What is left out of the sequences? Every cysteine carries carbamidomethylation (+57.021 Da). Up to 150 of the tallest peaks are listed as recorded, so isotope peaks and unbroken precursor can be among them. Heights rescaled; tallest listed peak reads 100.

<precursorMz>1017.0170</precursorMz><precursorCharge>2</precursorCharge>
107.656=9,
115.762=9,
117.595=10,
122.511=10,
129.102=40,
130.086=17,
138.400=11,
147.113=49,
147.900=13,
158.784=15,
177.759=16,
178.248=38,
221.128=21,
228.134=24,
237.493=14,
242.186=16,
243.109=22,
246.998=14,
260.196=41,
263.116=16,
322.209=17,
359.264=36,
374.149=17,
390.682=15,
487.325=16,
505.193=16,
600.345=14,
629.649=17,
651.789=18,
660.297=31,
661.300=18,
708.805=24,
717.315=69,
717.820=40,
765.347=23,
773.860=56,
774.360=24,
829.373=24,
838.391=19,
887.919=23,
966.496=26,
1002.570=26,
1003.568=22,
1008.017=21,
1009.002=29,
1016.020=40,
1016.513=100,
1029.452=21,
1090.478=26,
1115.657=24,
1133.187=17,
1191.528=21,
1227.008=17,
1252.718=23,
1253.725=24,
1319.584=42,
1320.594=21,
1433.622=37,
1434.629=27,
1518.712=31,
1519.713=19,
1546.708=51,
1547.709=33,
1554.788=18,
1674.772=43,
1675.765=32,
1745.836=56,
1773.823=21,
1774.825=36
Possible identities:
* MGGQMGGDRVTTQNLQVLK - 99%
Modified residues: none | Molecular formula: C83H145N27O28S2 | Monoisotopic mass: 2032.0194 Da | Matched intensity: 61% | Backbone bonds with an ion: 10 of 18 | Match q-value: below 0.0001 | From protein: Large ribosomal subunit protein uL3 (rplC, A0A0S3UJT6) | Taxon: Prevotella intermedia | Measured neutral mass: 2032.019 Da
Fragment assignments:
- y1-H2O, 129.10
- y1-NH3, 130.09
- y1, 147.11
- internal-NL, 228.13
- y2-H2O, 242.19
- internal-QN, 243.11
- y2, 260.20
- y3, 359.26
- b4, 374.15
- y4, 487.33
- b5, 505.19
- b13-NH3++, 651.79
- b13++, 660.30
- b14-NH3++, 708.81
- b14++, 717.32
- b14++ iso1, 717.82
- b15-NH3++, 765.35
- b15++, 773.86
- b15++ iso1, 774.36
- b16-NH3++, 829.37
- precursor-H2O++, 1008.02
- b11, 1090.48
- b12, 1191.53
- b13, 1319.58
- b13 iso1, 1320.59
- b14, 1433.62
- b14 iso1, 1434.63
- a15, 1518.71
- a15 iso1, 1519.71
- b15, 1546.71
- b15 iso1, 1547.71
- b16, 1674.77
- b16 iso1, 1675.77
- a17, 1745.84
- b17, 1773.82
- b17 iso1, 1774.83

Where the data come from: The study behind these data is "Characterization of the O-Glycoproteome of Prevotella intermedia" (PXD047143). Biological source: Prevotella intermedia ATCC 25611 = DSM 20706. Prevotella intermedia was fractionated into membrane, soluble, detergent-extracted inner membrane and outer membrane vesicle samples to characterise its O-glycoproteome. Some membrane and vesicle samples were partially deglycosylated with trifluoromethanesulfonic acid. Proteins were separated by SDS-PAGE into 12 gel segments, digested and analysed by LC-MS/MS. Recorded for this sample: strain: ATCC 25611. Digestion protease: trypsin. Which instrument? Orbitrap Fusion Lumos.